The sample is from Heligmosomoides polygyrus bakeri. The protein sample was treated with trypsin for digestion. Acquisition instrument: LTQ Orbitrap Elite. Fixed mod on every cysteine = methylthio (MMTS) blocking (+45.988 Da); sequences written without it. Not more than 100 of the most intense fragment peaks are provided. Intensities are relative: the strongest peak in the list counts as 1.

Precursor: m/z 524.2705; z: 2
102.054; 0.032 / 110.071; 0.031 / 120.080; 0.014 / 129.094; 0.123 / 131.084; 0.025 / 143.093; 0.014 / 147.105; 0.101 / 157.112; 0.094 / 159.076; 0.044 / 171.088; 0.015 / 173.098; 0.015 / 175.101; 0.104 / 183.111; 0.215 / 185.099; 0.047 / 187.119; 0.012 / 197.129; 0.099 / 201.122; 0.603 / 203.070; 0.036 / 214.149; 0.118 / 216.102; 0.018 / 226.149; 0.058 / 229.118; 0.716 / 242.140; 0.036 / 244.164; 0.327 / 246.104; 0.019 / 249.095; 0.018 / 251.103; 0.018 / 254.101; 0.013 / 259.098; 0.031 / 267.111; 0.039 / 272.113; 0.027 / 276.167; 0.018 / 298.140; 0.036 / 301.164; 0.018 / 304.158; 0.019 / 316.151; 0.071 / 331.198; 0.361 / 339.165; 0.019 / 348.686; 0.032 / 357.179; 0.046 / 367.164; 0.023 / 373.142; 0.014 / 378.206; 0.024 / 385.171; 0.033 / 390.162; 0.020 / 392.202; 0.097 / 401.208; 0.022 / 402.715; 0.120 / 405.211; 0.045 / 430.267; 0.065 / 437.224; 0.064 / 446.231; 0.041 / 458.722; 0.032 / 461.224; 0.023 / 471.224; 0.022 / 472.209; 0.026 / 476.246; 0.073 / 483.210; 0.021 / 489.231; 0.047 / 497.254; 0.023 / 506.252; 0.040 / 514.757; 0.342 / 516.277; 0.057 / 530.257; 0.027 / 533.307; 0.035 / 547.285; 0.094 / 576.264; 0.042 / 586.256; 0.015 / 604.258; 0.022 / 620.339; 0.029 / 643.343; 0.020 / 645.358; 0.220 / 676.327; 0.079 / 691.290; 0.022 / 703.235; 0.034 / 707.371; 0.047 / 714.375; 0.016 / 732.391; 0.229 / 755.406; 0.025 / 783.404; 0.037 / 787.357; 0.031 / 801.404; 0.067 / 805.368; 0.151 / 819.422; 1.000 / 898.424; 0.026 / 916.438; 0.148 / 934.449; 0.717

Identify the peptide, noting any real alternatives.
LDSSTNVSPK
Match confidence: 99%
Other candidates: none in contention

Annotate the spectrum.
y8 819.42 | y9 934.45 | b2 229.12 | a2 201.12 | y3 331.20 | y2 244.16 | y7 732.39 | y6 645.36 | y9-H2O 916.44 | b3 316.15 | y8-H2O 801.40 | y4 430.27 | b3-H2O 298.14 | b4-H2O 385.17 | y9-H2O^2 458.72 | y8-H2O^2 401.21 | internal SSTN 390.16 | y7-H2O 714.38

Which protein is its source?
DOMON domain-containing protein (HPBE_LOCUS14315, A0A183FZU8), residues 88 to 97.

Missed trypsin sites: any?
It has none.